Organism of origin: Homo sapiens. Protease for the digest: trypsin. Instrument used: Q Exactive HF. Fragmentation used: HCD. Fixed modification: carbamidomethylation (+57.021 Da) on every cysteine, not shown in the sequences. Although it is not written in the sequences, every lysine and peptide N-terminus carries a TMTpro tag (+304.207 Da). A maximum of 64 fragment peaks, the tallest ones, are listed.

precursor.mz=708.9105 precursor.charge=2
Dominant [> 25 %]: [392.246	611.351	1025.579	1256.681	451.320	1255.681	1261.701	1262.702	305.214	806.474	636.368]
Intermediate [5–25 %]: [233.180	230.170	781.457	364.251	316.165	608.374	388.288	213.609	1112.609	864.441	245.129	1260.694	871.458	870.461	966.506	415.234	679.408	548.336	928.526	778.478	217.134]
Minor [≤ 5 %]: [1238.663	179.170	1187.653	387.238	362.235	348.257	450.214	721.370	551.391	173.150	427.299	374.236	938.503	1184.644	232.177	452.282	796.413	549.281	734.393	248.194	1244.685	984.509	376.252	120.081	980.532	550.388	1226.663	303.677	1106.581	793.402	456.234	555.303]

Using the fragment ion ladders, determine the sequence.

Precursor neutral mass is 1415.806 Da (m/z 708.9105, charge state 2+).

The y ladder begins at 19.018 (water plus a proton) and is read from the C-terminus:
y1 451.320: +432.302 = K(+304.21)
y2 611.351: +160.031 = C(+57.02)
y4 781.457: +170.106 = a gap, perhaps A + V, or G + L/I
y5 928.526: +147.069 = F
y6 1025.579: +97.053 = P
The whole peptide (MH+) lies 391.23 above the last y ion, matching S with the terminal +304.21

b series | from N-terminus | start H+ (1.007):
b1 392.246: +391.239 = S with the terminal +304.21
b3 636.368: +244.122 = a gap, perhaps F + P, or L/I + M
b5 806.474: +170.106 = a gap, perhaps A + V, or G + L/I
b6 966.506: +160.032 = C(+57.02)
Interval from the last b ion to the full peptide (MH+ less H2O): 432.30 = K(+304.21)

These singly charged ions give only part of the sequence: SPF<gap 170.106>CK.

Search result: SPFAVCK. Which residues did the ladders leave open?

170.106 = AV (calculated 170.106)
Whole peptide: calculated 1415.809 Da, measured 1415.806.

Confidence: fairly high
Assigned peaks: immonium F at 120.081; internal PF-CO at 217.134; internal PF at 245.129; tag ion at 305.214; internal PFA at 316.165; a1 at 364.251; b1 at 392.246; internal PFAV at 415.234; y1 at 451.320; a3 at 608.374; y2 at 611.351; b3 at 636.368; a5 at 778.478; y4 at 781.457; b5 at 806.474; y5 at 928.526; b6 at 966.506; y6 at 1025.579